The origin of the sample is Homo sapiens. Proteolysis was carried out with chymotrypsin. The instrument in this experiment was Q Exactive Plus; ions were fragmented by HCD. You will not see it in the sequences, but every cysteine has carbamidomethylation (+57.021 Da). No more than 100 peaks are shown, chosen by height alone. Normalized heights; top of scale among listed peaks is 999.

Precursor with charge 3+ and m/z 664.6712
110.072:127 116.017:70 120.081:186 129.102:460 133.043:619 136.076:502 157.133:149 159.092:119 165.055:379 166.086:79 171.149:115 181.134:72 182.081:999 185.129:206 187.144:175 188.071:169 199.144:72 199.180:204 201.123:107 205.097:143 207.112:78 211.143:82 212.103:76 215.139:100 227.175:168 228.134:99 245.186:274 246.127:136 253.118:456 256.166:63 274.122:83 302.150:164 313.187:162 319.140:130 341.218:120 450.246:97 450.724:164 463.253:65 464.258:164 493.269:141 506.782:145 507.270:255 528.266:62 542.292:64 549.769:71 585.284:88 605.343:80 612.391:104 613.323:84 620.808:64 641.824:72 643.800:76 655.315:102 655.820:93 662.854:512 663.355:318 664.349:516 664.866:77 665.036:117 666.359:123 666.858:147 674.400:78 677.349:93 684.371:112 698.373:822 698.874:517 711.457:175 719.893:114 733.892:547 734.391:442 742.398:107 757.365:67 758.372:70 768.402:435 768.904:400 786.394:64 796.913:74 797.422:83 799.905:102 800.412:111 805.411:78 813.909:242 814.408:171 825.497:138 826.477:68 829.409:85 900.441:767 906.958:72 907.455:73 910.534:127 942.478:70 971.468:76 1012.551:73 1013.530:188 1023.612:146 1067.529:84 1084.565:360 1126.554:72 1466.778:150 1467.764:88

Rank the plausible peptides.
ILNPHVHVIGEDAACIAY (high)

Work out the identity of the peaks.
110.072: immonium H; 133.043: immonium C(cam); 136.076: immonium Y; 182.081: y1; 199.180: a2; 227.175: b2; 253.118: y2; 341.218: b3; 605.343: b11(2+); 662.854: b12(2+); 663.355: b12(2+)+i; 674.400: b6; 698.373: b13(2+); 698.874: b13(2+)+i; 733.892: b14(2+); 734.391: b14(2+)+i; 813.909: b15(2+); 814.408: b15(2+)+i; 910.534: b8; 1023.612: b9; 1466.778: b14

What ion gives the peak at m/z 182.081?
Peak m/z 182.081 -> y1: the last residue (Y), charge 1+.

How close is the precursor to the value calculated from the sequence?
We calculate m/z 664.6718, so the error is -0.9 ppm.

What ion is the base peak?
It is y1 at m/z 182.081: the last residue (Y), charge 1+.